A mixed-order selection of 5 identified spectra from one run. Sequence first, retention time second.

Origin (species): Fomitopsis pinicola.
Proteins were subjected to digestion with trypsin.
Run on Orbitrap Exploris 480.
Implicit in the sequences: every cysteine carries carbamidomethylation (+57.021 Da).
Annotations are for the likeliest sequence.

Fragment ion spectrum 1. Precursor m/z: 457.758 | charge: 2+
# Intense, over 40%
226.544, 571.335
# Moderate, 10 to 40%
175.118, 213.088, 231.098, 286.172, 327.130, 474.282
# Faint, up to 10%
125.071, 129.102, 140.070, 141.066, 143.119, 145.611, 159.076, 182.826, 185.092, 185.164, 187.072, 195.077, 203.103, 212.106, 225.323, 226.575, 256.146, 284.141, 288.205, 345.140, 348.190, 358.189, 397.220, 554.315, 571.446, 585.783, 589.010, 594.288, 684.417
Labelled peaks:
y1: 175.118
a2: 203.103
b2-H2O: 213.088
b2: 231.098
int PW-CO: 256.146
int PW: 284.141
y4++: 286.172
y2: 288.205
int IPW: 397.220
y3: 474.282
y4-NH3: 554.315
y4: 571.335
y5: 684.417
Sequence: ETIPWLR
ID confidence: secure
Alternatives: none in contention
Elution time: 65.6 minutes

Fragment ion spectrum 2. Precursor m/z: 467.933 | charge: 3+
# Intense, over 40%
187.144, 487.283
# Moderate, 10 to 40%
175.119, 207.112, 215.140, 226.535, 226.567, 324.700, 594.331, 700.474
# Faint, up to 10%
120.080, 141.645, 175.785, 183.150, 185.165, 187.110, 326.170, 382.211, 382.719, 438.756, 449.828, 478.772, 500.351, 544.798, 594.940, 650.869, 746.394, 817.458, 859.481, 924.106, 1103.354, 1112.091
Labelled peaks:
immonium F: 120.080
y1: 175.119
a2: 187.144
b2: 215.140
y5++: 324.700
int DPL: 326.170
y6++: 382.211
y7++: 438.756
y8-NH3++: 478.772
y8++: 487.283
y9++: 544.798
y10++: 594.331
y11++: 650.869
y6-NH3: 746.394
y7-NH3: 859.481
Sequence: TLVDPLDAFVRR
ID confidence: secure
Alternatives: none in contention
Elution time: 75.6 minutes

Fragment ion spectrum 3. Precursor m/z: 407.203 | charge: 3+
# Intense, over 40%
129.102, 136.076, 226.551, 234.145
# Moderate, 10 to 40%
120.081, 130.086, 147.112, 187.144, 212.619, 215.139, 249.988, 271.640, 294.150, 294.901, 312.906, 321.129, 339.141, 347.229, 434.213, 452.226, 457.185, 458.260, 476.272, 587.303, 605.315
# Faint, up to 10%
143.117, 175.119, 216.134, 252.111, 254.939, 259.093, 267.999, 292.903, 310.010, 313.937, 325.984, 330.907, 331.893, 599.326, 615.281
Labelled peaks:
y1-H2O: 129.102
y1-NH3: 130.086
immonium Y: 136.076
y1: 147.112
y2-H2O: 216.134
y2: 234.145
b3: 252.111
int EE: 259.093
b4-H2O: 321.129
b4: 339.141
y3: 347.229
b5-H2O: 434.213
b5: 452.226
y4-H2O: 458.260
y4: 476.272
y5-H2O: 587.303
y5: 605.315
Sequence: GGHSIYEEISK
ID confidence: secure
Alternatives: none in contention
Elution time: 25.8 minutes

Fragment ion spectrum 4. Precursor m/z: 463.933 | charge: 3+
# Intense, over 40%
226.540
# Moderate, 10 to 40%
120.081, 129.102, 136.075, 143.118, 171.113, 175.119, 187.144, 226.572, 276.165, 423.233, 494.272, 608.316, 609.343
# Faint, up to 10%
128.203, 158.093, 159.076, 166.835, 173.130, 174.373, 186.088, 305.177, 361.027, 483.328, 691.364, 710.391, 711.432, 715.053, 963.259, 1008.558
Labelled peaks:
immonium F: 120.081
y1-NH3: 158.093
y1: 175.119
y2: 276.165
y3: 423.233
b5: 483.328
y4: 494.272
y5: 608.316
b7: 711.432
Sequence: LKVAALDANAFTR
ID confidence: secure
Alternatives: none in contention
Elution time: 51.3 minutes

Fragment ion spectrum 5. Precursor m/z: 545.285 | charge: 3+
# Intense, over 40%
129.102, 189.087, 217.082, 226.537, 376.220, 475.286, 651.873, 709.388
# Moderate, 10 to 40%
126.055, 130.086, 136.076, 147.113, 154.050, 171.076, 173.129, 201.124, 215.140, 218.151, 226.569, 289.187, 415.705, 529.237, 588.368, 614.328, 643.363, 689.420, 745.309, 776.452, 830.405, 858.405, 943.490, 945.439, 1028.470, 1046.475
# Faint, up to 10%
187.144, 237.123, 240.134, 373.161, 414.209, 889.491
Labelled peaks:
y1-H2O: 129.102
y1-NH3: 130.086
y1: 147.113
int TL-CO: 187.144
a2: 189.087
y2-NH3: 201.124
int TL: 215.140
b2: 217.082
y2: 218.151
y3: 289.187
b6++: 373.161
y4: 376.220
int QRE: 414.209
y5: 475.286
int EDQR: 529.237
y6: 588.368
y12-NH3++: 643.363
y12++: 651.873
y7: 689.420
y13++: 709.388
b6: 745.309
y8: 776.452
a7: 830.405
b7: 858.405
b9-H2O: 1028.470
b9: 1046.475
Sequence: SEDQRELSTLVSAAK
ID confidence: secure
Alternatives: none in contention
Elution time: 45.5 minutes